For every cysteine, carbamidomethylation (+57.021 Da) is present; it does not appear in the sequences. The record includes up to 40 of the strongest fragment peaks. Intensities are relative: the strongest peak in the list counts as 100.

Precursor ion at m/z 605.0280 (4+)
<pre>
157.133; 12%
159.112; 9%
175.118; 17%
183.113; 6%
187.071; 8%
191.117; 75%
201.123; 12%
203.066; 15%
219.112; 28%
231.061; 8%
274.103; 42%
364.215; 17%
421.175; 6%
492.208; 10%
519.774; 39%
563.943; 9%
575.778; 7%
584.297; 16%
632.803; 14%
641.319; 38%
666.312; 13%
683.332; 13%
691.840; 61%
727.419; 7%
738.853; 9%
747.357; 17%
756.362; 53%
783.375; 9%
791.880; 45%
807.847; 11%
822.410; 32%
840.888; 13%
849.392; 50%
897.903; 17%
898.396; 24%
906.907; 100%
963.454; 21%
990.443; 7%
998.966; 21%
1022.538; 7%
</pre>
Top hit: AFSDALDDAETNESSHPEGIRR
Confidence: 0.99
Not ruled out: nothing close
Modifications: none; Chemical formula: C99H153N31O40; Calculated monoisotopic mass: 2416.0891 Da; Precursor mass error: -2.6 ppm; Neutral mass: 2416.083 Da; Peptide ends: one end was not made by the enzyme
Ion assignments:
- 175.118: y1
- 187.071: internal-DA
- 191.117: a2
- 203.066: internal-SD
- 219.112: b2
- 231.061: internal-DD
- 274.103: internal-SDA
- 364.215: y6^2
- 421.175: b4
- 492.208: b5
- 519.774: y9^2
- 575.778: y10-NH3^2
- 584.297: y10^2
- 632.803: y11-NH3^2
- 641.319: y11^2
- 666.312: y18^3
- 683.332: y12-NH3^2
- 691.840: y12^2
- 727.419: y6
- 747.357: y13-H2O^2
- 756.362: y13^2
- 791.880: y14^2
- 840.888: y15-NH3^2
- 849.392: y15^2
- 897.903: y16-H2O^2
- 898.396: y16-NH3^2
- 906.907: y16^2
- 963.454: y17^2
- 998.966: y18^2

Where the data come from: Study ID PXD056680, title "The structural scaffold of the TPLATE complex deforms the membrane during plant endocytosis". The specimen is from Arabidopsis thaliana. The peptides result from digestion with trypsin.